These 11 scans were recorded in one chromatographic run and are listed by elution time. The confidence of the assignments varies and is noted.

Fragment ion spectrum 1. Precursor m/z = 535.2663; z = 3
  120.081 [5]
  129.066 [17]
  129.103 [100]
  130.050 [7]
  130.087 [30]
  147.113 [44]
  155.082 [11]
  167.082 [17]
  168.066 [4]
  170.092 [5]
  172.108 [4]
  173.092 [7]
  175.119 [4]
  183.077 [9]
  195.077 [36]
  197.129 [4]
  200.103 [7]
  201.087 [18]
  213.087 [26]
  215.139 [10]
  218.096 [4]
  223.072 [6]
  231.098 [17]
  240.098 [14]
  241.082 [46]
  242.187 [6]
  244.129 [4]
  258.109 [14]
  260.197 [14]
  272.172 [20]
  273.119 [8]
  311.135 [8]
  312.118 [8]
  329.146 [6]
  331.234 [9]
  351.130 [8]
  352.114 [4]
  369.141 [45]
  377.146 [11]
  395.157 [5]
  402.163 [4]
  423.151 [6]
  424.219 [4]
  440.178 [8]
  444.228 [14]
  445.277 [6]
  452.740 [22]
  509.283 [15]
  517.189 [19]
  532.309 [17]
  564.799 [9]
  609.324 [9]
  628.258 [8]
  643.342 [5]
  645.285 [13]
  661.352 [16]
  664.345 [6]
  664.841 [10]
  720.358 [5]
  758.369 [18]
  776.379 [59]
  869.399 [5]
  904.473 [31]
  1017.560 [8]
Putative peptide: unassigned

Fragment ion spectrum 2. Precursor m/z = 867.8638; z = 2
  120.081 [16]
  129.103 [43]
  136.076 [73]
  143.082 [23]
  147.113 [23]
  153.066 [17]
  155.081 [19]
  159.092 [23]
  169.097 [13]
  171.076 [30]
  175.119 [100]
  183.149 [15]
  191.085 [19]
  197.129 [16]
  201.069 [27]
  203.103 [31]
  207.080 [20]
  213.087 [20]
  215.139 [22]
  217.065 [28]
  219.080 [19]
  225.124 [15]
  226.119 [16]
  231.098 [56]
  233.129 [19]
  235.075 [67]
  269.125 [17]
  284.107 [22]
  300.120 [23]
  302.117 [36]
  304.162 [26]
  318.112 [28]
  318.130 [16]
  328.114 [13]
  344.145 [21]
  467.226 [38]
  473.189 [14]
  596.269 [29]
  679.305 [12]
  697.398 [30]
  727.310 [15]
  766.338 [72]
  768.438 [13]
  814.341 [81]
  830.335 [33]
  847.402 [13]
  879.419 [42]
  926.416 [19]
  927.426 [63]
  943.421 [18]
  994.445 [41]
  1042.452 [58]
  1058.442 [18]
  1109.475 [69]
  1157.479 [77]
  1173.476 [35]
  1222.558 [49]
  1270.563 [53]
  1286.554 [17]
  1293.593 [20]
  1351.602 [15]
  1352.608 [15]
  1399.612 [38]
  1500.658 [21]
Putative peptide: M(+15.99)Q(+0.98)ADLDDISMEYER as its M+2 isotope (more likely than not); or M(+15.99)QADLDDISMEYER as its M+3 isotope (less likely)
Deamidation and a 13C precursor both add about 1 Da.
Fragment matches (first sequence):
  120.081 [16] n/a
  129.103 [43] n/a
  136.076 [73] imm Y
  143.082 [23] n/a
  147.113 [23] n/a
  153.066 [17] n/a
  155.081 [19] n/a
  159.092 [23] n/a
  169.097 [13] n/a
  171.076 [30] n/a
  175.119 [100] y1
  183.149 [15] n/a
  191.085 [19] n/a
  197.129 [16] n/a
  201.069 [27] n/a
  203.103 [31] n/a
  207.080 [20] n/a
  213.087 [20] b2-64
  215.139 [22] n/a
  217.065 [28] n/a
  219.080 [19] n/a
  225.124 [15] n/a
  226.119 [16] n/a
  231.098 [56] n/a
  233.129 [19] n/a
  235.075 [67] n/a
  269.125 [17] n/a
  284.107 [22] n/a
  300.120 [23] n/a
  302.117 [36] n/a
  304.162 [26] y2
  318.112 [28] n/a
  318.130 [16] n/a
  328.114 [13] n/a
  344.145 [21] int DLD
  467.226 [38] y3
  473.189 [14] n/a
  596.269 [29] y4
  679.305 [12] n/a
  697.398 [30] n/a
  727.310 [15] y5
  766.338 [72] n/a
  768.438 [13] n/a
  814.341 [81] y6
  830.335 [33] n/a
  847.402 [13] n/a
  879.419 [42] n/a
  926.416 [19] n/a
  927.426 [63] y7
  943.421 [18] n/a
  994.445 [41] n/a
  1042.452 [58] y8
  1058.442 [18] n/a
  1109.475 [69] n/a
  1157.479 [77] y9
  1173.476 [35] n/a
  1222.558 [49] n/a
  1270.563 [53] y10
  1286.554 [17] n/a
  1293.593 [20] n/a
  1351.602 [15] n/a
  1352.608 [15] n/a
  1399.612 [38] n/a
  1500.658 [21] n/a

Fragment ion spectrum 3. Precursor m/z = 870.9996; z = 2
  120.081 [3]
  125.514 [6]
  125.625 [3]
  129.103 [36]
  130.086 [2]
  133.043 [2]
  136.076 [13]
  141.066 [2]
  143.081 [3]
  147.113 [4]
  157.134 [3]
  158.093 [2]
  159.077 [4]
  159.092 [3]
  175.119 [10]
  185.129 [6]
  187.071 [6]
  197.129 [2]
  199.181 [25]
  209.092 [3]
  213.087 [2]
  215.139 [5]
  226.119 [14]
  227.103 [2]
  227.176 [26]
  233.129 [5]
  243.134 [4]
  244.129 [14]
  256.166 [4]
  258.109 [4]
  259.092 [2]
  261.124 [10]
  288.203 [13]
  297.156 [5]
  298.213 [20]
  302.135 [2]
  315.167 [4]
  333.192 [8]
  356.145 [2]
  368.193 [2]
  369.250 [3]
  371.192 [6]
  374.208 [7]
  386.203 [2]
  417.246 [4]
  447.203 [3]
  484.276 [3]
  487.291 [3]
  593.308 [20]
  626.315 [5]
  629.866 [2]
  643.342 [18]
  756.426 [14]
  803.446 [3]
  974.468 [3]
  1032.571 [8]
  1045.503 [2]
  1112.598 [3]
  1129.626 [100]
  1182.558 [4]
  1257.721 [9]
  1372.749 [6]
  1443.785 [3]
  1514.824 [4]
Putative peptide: unidentified

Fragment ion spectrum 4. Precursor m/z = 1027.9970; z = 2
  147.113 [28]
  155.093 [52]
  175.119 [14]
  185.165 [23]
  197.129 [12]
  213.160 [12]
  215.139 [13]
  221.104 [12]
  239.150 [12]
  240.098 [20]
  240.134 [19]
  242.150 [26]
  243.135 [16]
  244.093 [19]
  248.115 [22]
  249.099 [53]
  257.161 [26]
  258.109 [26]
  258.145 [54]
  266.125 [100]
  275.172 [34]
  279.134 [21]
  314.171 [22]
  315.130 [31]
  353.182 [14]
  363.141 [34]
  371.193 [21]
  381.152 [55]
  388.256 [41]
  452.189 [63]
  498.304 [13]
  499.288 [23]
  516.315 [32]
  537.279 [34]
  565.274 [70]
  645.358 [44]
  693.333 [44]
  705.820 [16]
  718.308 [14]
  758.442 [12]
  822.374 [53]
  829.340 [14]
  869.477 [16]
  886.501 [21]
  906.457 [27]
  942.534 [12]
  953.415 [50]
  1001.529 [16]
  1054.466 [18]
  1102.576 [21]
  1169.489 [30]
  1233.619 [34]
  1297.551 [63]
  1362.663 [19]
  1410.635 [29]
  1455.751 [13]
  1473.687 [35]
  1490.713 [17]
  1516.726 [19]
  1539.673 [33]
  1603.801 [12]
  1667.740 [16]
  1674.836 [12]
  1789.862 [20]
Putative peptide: unassigned

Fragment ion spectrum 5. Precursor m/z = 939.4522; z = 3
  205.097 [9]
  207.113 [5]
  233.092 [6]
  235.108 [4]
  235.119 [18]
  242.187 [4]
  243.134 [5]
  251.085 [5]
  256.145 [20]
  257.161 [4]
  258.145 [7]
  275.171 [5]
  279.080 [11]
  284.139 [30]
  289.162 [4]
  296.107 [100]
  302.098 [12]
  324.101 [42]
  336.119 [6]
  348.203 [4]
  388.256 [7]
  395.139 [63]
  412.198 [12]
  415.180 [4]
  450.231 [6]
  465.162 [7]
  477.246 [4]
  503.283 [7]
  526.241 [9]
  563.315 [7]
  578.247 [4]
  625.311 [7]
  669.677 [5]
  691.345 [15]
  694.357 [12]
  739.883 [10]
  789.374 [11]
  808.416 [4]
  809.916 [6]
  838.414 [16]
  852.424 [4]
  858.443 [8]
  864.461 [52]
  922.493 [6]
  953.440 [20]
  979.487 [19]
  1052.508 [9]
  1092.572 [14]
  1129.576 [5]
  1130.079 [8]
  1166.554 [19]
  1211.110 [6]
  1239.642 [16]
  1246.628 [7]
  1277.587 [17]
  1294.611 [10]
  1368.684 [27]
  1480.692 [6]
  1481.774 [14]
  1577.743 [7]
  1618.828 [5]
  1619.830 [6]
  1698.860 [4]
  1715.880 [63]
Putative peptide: C(+57.02)YAYGDELKPHIEFLDGIMLSSTR as its M+1 isotope (almost certain)
PTMs: carbamidomethylation on C1 | Order not shown by the fragments: C1-Y2, G5-L8, G17-I18, S21-R24
Fragment matches:
  205.097 [9] n/a
  207.113 [5] int YA-28
  233.092 [6] n/a
  235.108 [4] int YA
  235.119 [18] int PH
  242.187 [4] int LK
  243.134 [5] int EL
  251.085 [5] n/a
  256.145 [20] n/a
  257.161 [4] n/a
  258.145 [7] n/a
  275.171 [5] n/a
  279.080 [11] n/a
  284.139 [30] n/a
  289.162 [4] n/a
  296.107 [100] a2
  302.098 [12] int GDE
  324.101 [42] b2
  336.119 [6] int YGD
  348.203 [4] int PHI
  388.256 [7] n/a
  395.139 [63] b3
  412.198 [12] n/a
  415.180 [4] int GDEL
  450.231 [6] y4
  465.162 [7] int YGDE
  477.246 [4] int PHIE
  503.283 [7] int IEFL
  526.241 [9] n/a
  563.315 [7] y5
  578.247 [4] n/a
  625.311 [7] n/a
  669.677 [5] n/a
  691.345 [15] n/a
  694.357 [12] y6
  739.883 [10] n/a
  789.374 [11] n/a
  808.416 [4] n/a
  809.916 [6] y14^2
  838.414 [16] n/a
  852.424 [4] n/a
  858.443 [8] y15^2
  864.461 [52] y8
  922.493 [6] y16^2
  953.440 [20] n/a
  979.487 [19] y9
  1052.508 [9] n/a
  1092.572 [14] y10
  1129.576 [5] y20^2
  1130.079 [8] y20^2 iso1
  1166.554 [19] n/a
  1211.110 [6] y21^2
  1239.642 [16] y11
  1246.628 [7] y22^2
  1277.587 [17] n/a
  1294.611 [10] n/a
  1368.684 [27] y12
  1480.692 [6] n/a
  1481.774 [14] y13
  1577.743 [7] n/a
  1618.828 [5] y14
  1619.830 [6] y14 iso1
  1698.860 [4] y15-17
  1715.880 [63] y15

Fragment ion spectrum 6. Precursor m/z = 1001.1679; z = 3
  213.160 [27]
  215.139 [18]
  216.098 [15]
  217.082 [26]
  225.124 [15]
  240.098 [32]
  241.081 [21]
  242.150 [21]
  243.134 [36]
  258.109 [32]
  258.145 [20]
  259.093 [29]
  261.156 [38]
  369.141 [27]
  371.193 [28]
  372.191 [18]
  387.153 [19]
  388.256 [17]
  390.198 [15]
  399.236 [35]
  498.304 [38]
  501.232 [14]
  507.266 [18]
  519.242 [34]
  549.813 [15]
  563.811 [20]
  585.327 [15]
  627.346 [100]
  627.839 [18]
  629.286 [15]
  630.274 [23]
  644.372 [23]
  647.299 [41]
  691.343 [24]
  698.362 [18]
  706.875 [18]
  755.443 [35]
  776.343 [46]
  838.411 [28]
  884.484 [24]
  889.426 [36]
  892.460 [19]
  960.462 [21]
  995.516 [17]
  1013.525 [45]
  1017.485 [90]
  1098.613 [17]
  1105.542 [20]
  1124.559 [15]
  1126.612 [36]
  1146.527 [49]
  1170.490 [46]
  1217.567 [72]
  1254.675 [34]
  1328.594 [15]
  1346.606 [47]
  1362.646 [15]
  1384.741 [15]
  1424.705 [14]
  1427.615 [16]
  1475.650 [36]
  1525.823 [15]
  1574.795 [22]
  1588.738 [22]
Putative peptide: RLEVEKEELQAALEEAEAALEQEENK as its M+3 isotope (almost certain)
PTMs: none | Order not shown by the fragments: R1-E3, A11-A18, N25-K26
Fragment matches:
  213.160 [27] n/a
  215.139 [18] int LE-28
  216.098 [15] n/a
  217.082 [26] n/a
  225.124 [15] int LE-18
  240.098 [32] int EQ-18
  241.081 [21] int EE-18
  242.150 [21] int LQ
  243.134 [36] int LE
  258.109 [32] int EQ
  258.145 [20] int EK
  259.093 [29] int EE
  261.156 [38] y2
  369.141 [27] int EQE-18
  371.193 [28] int ELQ
  372.191 [18] y3-18
  387.153 [19] int EQE
  388.256 [17] n/a
  390.198 [15] y3
  399.236 [35] b3
  498.304 [38] b4
  501.232 [14] y4-18
  507.266 [18] b8^2
  519.242 [34] y4
  549.813 [15] n/a
  563.811 [20] b9^2
  585.327 [15] n/a
  627.346 [100] b5
  627.839 [18] b10^2
  629.286 [15] y5-18
  630.274 [23] y5-17
  644.372 [23] n/a
  647.299 [41] y5
  691.343 [24] n/a
  698.362 [18] n/a
  706.875 [18] n/a
  755.443 [35] b6
  776.343 [46] y6
  838.411 [28] n/a
  884.484 [24] b7
  889.426 [36] y7
  892.460 [19] n/a
  960.462 [21] y8
  995.516 [17] b8-18
  1013.525 [45] b8
  1017.485 [90] n/a
  1098.613 [17] a9
  1105.542 [20] n/a
  1124.559 [15] n/a
  1126.612 [36] b9
  1146.527 [49] n/a
  1170.490 [46] n/a
  1217.567 [72] n/a
  1254.675 [34] b10
  1328.594 [15] n/a
  1346.606 [47] n/a
  1362.646 [15] n/a
  1384.741 [15] n/a
  1424.705 [14] n/a
  1427.615 [16] n/a
  1475.650 [36] n/a
  1525.823 [15] n/a
  1574.795 [22] n/a
  1588.738 [22] n/a

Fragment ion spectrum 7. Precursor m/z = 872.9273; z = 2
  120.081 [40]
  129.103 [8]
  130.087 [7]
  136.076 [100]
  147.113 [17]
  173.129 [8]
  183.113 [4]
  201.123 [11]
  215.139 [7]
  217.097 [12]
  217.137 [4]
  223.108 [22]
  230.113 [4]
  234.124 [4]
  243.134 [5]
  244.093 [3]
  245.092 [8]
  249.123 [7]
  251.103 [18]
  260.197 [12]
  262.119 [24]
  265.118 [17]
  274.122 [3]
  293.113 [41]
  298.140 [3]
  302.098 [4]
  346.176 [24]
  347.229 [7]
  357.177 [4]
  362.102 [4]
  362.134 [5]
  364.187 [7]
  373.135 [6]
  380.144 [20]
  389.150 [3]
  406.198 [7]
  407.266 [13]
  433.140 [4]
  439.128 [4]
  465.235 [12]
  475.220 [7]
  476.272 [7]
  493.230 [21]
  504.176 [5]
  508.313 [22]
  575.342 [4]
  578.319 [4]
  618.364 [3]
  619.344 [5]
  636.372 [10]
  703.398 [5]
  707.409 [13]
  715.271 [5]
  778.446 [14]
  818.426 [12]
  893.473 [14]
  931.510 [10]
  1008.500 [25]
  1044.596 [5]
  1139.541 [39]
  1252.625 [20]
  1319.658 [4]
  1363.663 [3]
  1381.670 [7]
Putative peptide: unknown

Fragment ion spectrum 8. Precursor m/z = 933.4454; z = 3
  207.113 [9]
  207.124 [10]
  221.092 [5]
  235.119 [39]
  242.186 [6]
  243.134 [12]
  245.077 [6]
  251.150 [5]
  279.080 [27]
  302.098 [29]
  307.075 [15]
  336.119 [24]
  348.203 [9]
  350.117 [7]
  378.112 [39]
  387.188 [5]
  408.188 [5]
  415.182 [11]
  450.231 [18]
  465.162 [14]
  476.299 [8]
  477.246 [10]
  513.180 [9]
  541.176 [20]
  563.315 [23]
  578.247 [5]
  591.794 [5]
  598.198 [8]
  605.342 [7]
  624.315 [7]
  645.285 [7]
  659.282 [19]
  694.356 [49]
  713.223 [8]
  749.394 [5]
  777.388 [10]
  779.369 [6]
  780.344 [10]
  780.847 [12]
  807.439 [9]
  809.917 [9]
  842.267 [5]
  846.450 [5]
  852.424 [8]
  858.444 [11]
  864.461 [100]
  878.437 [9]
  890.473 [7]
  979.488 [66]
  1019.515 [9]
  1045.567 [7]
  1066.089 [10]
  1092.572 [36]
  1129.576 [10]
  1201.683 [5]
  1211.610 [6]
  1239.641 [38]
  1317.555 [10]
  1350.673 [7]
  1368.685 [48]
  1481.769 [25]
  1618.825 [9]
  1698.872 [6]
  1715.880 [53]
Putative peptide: C(+39.99)YAYGDELKPHIEFLDGIMLSSTR (more likely than not)
Fragment matches:
  207.113 [9] n/a
  207.124 [10] int PH-28
  221.092 [5] int YG
  235.119 [39] int PH
  242.186 [6] int LK
  243.134 [12] int EL
  245.077 [6] int DE
  251.150 [5] int HI
  279.080 [27] a2
  302.098 [29] int GDE
  307.075 [15] b2
  336.119 [24] int YGD
  348.203 [9] int PHI
  350.117 [7] a3
  378.112 [39] b3
  387.188 [5] n/a
  408.188 [5] n/a
  415.182 [11] int GDEL
  450.231 [18] y4
  465.162 [14] int YGDE
  476.299 [8] int LKPH
  477.246 [10] int PHIE
  513.180 [9] a4
  541.176 [20] b4
  563.315 [23] y5
  578.247 [5] n/a
  591.794 [5] n/a
  598.198 [8] b5
  605.342 [7] n/a
  624.315 [7] int PHIEF
  645.285 [7] n/a
  659.282 [19] b11^2
  694.356 [49] y6
  713.223 [8] b6
  749.394 [5] n/a
  777.388 [10] n/a
  779.369 [6] n/a
  780.344 [10] b13^2
  780.847 [12] b13^2 iso1
  807.439 [9] y7
  809.917 [9] y14^2
  842.267 [5] b7
  846.450 [5] y8-18
  852.424 [8] n/a
  858.444 [11] y15^2
  864.461 [100] y8
  878.437 [9] n/a
  890.473 [7] n/a
  979.488 [66] y9
  1019.515 [9] n/a
  1045.567 [7] n/a
  1066.089 [10] n/a
  1092.572 [36] y10
  1129.576 [10] y20^2
  1201.683 [5] n/a
  1211.610 [6] n/a
  1239.641 [38] y11
  1317.555 [10] b11
  1350.673 [7] y12-18
  1368.685 [48] y12
  1481.769 [25] y13
  1618.825 [9] y14
  1698.872 [6] n/a
  1715.880 [53] y15

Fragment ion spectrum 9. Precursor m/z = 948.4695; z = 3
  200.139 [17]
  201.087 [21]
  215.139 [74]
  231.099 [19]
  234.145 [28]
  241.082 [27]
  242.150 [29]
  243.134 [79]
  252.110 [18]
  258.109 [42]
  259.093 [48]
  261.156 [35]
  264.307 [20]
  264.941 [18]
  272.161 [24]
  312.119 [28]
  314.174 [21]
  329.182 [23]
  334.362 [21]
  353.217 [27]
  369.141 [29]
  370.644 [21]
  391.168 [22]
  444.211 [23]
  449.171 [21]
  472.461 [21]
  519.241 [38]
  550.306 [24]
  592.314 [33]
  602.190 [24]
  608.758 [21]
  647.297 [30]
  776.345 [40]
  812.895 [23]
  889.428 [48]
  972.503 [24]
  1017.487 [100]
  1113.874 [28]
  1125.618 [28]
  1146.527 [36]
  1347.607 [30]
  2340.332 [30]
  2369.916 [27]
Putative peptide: LEVEKEELQAALEEAEAALEQEENK as its M+1 isotope (highly likely)
PTMs: none | Order not shown by the fragments: L1-E2, V3-A18, N24-K25
Fragment matches:
  200.139 [17] n/a
  201.087 [21] n/a
  215.139 [74] a2
  231.099 [19] n/a
  234.145 [28] n/a
  241.082 [27] n/a
  242.150 [29] n/a
  243.134 [79] b2
  252.110 [18] n/a
  258.109 [42] n/a
  259.093 [48] n/a
  261.156 [35] y2
  264.307 [20] n/a
  264.941 [18] n/a
  272.161 [24] n/a
  312.119 [28] n/a
  314.174 [21] int ALE
  329.182 [23] n/a
  334.362 [21] n/a
  353.217 [27] n/a
  369.141 [29] n/a
  370.644 [21] n/a
  391.168 [22] n/a
  444.211 [23] n/a
  449.171 [21] n/a
  472.461 [21] n/a
  519.241 [38] y4
  550.306 [24] n/a
  592.314 [33] n/a
  602.190 [24] n/a
  608.758 [21] n/a
  647.297 [30] y5
  776.345 [40] y6
  812.895 [23] n/a
  889.428 [48] y7
  972.503 [24] n/a
  1017.487 [100] n/a
  1113.874 [28] n/a
  1125.618 [28] n/a
  1146.527 [36] n/a
  1347.607 [30] n/a
  2340.332 [30] n/a
  2369.916 [27] n/a

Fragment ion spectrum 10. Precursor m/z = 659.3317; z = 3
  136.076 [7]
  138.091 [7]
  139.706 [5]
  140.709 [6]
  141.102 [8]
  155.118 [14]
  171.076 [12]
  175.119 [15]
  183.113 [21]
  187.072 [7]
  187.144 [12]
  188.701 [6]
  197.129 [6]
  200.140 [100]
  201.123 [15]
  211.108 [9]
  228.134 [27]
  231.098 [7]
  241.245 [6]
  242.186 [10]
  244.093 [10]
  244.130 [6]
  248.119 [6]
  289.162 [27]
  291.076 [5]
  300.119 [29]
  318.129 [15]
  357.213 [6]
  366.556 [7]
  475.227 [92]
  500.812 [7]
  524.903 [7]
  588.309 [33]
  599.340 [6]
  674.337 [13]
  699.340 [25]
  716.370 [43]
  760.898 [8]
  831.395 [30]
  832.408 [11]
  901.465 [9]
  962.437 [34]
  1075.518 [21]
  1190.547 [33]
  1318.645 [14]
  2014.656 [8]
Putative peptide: NLADEIKDLMDQLGEGGR as its M+2 isotope (about even); or NLADEIKDLMDQIGEGGR as its M+2 isotope (about even)
The I/L forms fit the peaks equally well.
Fragment matches (first sequence):
  136.076 [7] n/a
  138.091 [7] n/a
  139.706 [5] n/a
  140.709 [6] n/a
  141.102 [8] n/a
  155.118 [14] n/a
  171.076 [12] n/a
  175.119 [15] y1
  183.113 [21] n/a
  187.072 [7] int AD
  187.144 [12] n/a
  188.701 [6] n/a
  197.129 [6] n/a
  200.140 [100] a2
  201.123 [15] n/a
  211.108 [9] b2-17
  228.134 [27] b2
  231.098 [7] n/a
  241.245 [6] n/a
  242.186 [10] int IK
  244.093 [10] int DQ
  244.130 [6] int KD
  248.119 [6] n/a
  289.162 [27] y3
  291.076 [5] n/a
  300.119 [29] n/a
  318.129 [15] n/a
  357.213 [6] int IKD
  366.556 [7] n/a
  475.227 [92] y5
  500.812 [7] n/a
  524.903 [7] n/a
  588.309 [33] y6
  599.340 [6] n/a
  674.337 [13] n/a
  699.340 [25] y7-17
  716.370 [43] y7
  760.898 [8] n/a
  831.395 [30] y8
  832.408 [11] n/a
  901.465 [9] n/a
  962.437 [34] y9
  1075.518 [21] y10
  1190.547 [33] y11
  1318.645 [14] y12
  2014.656 [8] n/a

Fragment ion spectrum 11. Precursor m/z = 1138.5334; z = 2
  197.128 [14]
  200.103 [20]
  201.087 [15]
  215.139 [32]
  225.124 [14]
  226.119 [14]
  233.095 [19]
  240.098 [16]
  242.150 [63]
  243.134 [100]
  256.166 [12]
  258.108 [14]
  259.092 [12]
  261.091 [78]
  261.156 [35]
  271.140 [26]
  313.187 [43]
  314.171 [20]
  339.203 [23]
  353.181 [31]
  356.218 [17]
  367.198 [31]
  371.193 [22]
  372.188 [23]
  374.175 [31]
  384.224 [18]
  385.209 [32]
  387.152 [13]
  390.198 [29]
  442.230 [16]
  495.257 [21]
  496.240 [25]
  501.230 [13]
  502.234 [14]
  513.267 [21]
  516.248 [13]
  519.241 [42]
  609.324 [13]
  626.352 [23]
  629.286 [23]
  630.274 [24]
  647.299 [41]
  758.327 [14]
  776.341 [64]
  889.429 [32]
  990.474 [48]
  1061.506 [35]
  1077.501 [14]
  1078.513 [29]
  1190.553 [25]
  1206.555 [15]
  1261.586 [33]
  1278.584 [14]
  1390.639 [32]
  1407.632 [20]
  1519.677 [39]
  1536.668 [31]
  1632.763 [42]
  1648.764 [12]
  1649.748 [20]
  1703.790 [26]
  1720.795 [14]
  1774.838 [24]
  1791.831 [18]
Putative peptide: EELQAALEEAEATLEQEENK as its M+2 isotope (about even); or EELQ(+0.98)AALEEAEATLEQEENK as its M+1 isotope (less likely)
Deamidation and a 13C precursor both add about 1 Da.
Fragment matches (first sequence):
  197.128 [14] n/a
  200.103 [20] n/a
  201.087 [15] n/a
  215.139 [32] n/a
  225.124 [14] n/a
  226.119 [14] n/a
  233.095 [19] n/a
  240.098 [16] n/a
  242.150 [63] n/a
  243.134 [100] n/a
  256.166 [12] int AAL
  258.108 [14] n/a
  259.092 [12] b2
  261.091 [78] n/a
  261.156 [35] y2
  271.140 [26] int QAA
  313.187 [43] int LQA
  314.171 [20] int ALE
  339.203 [23] n/a
  353.181 [31] int ELQ-18
  356.218 [17] n/a
  367.198 [31] n/a
  371.193 [22] int ELQ
  372.188 [23] y3-18
  374.175 [31] n/a
  384.224 [18] int LQAA
  385.209 [32] int AALE
  387.152 [13] int EQE
  390.198 [29] y3
  442.230 [16] int ELQA
  495.257 [21] n/a
  496.240 [25] n/a
  501.230 [13] y4-18
  502.234 [14] y4-18 iso1
  513.267 [21] n/a
  516.248 [13] n/a
  519.241 [42] y4
  609.324 [13] n/a
  626.352 [23] n/a
  629.286 [23] y5-18
  630.274 [24] y5-17
  647.299 [41] y5
  758.327 [14] y6-18
  776.341 [64] y6
  889.429 [32] y7
  990.474 [48] y8
  1061.506 [35] y9
  1077.501 [14] n/a
  1078.513 [29] n/a
  1190.553 [25] y10
  1206.555 [15] n/a
  1261.586 [33] y11
  1278.584 [14] n/a
  1390.639 [32] y12
  1407.632 [20] n/a
  1519.677 [39] y13
  1536.668 [31] n/a
  1632.763 [42] y14
  1648.764 [12] n/a
  1649.748 [20] n/a
  1703.790 [26] y15
  1720.795 [14] n/a
  1774.838 [24] y16
  1791.831 [18] n/a

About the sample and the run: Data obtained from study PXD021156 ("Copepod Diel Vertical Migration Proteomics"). The digest was prepared with trypsin. Fragmentation: HCD; instrument: Q Exactive.